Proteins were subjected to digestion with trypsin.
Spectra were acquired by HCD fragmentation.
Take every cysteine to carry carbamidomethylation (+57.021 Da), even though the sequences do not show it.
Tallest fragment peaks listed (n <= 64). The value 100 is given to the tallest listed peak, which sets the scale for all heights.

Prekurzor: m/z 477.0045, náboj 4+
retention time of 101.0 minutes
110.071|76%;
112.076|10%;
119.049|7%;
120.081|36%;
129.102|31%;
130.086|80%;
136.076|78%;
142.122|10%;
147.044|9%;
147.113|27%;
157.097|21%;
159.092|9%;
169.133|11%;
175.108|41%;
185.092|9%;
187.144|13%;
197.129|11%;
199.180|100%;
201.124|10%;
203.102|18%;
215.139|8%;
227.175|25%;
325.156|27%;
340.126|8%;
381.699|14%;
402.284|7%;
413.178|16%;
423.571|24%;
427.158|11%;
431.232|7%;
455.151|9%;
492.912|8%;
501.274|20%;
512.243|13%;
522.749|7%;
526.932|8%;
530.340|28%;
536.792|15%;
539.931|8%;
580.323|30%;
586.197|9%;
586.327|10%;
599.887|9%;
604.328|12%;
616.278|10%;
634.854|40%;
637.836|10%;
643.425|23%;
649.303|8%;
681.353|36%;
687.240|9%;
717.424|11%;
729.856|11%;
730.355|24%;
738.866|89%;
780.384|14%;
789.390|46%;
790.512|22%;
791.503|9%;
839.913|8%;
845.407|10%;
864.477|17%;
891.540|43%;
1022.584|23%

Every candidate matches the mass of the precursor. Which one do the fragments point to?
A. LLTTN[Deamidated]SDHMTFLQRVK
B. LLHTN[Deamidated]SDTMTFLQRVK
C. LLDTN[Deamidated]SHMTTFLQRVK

The answer is LLTTN[Deamidated]SDHMTFLQRVK, option A. Matched b and y ions by option: 14 for A, 8 for B and 7 for C.

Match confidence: near certain, 99%
Peak assignments:
110.071: immonium H
120.081: immonium F
129.102: y1-H2O
130.086: y1-NH3
147.113: y1
175.108: int TT-CO
185.092: int TT-H2O
187.144: int LT-CO
197.129: int LT-H2O
199.180: a2
203.102: int TT
215.139: int LT
227.175: b2
340.126: int SDH
402.284: y3
455.151: int N[Deamidated]SDH
492.912: y12^3+
530.340: y4
580.323: y9^2+
637.836: y10^2+
643.425: y5
681.353: y11^2+
729.856: y12-H2O^2+
730.355: y12-NH3^2+
738.866: y12^2+
780.384: y13-H2O^2+
789.390: y13^2+
839.913: y14^2+
891.540: y7
1022.584: y8